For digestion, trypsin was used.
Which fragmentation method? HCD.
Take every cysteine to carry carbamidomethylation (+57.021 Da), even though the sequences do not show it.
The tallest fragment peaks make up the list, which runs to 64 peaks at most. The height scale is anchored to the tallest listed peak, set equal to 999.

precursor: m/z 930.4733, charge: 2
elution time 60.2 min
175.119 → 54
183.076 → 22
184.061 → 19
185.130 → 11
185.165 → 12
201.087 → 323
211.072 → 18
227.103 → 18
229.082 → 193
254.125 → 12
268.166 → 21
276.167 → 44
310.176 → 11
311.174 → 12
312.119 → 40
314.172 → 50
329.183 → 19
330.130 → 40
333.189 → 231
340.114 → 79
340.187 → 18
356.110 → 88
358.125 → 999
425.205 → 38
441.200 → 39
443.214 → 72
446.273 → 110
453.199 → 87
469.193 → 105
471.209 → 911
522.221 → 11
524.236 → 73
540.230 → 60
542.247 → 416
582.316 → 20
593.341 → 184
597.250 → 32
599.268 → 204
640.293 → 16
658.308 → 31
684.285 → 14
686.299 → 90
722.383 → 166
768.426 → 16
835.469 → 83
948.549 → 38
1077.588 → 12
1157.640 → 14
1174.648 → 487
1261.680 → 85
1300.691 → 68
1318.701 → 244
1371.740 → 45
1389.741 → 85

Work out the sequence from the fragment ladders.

Neutral mass 1858.932 Da (precursor m/z 930.4733, 2+).

The y series is read from the C-terminus and starts from water plus a proton (19.018):
y1 175.119: +156.101 = R
y2 276.167: +101.048 = T
y3 333.189: +57.022 = G
y4 446.273: +113.084 = L/I
y5 593.341: +147.068 = F
y6 722.383: +129.042 = E
y7 835.469: +113.086 = L/I
y8 948.549: +113.080 = L/I
y9 1077.588: +129.039 = E
y10 1174.648: +97.060 = P
y11 1261.680: +87.032 = S
y12 1318.701: +57.021 = G
y13 1389.741: +71.040 = A
From the last y ion to the intact peptide (MH+): 470.20 = residues not identified by this step

The b ions, taken from the N-terminus, build up from a proton (1.007):
b2 229.082: +228.075 = a gap (could be M + P, or N + N, in either order)
b3 358.125: +129.043 = E
b4 471.209: +113.084 = L/I
b5 542.247: +71.038 = A
b6 599.268: +57.021 = G
b7 686.299: +87.031 = S

Result: {228.075}ELAGSPELLEFLGTR, incomplete where a mass is shown. Leu and Ile weigh the same, so both are written L.

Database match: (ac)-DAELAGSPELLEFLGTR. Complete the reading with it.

(ac)-DA weighs 228.075, for the gap of 228.075.
The peptide's calculated mass is 1858.931 Da.

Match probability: 99%
Assignments: y1 at 175.119; int LA at 185.130; a2 at 201.087; b2-H2O at 211.072; int PE at 227.103; b2 at 229.082; y2 at 276.167; int AEL at 314.172; int LAGS at 329.183; a3 at 330.130; y3 at 333.189; b3-H2O at 340.114; int PEL at 340.187; b3 at 358.125; a4 at 443.214; y4 at 446.273; b4-H2O at 453.199; b4 at 471.209; b5-H2O at 524.236; b5 at 542.247; int PELLE at 582.316; y5 at 593.341; b6 at 599.268; a7 at 658.308; b7 at 686.299; y6 at 722.383; y7 at 835.469; y8 at 948.549; y9 at 1077.588; y10 at 1174.648; y11 at 1261.680; y12-H2O at 1300.691; y12 at 1318.701; y13-H2O at 1371.740; y13 at 1389.741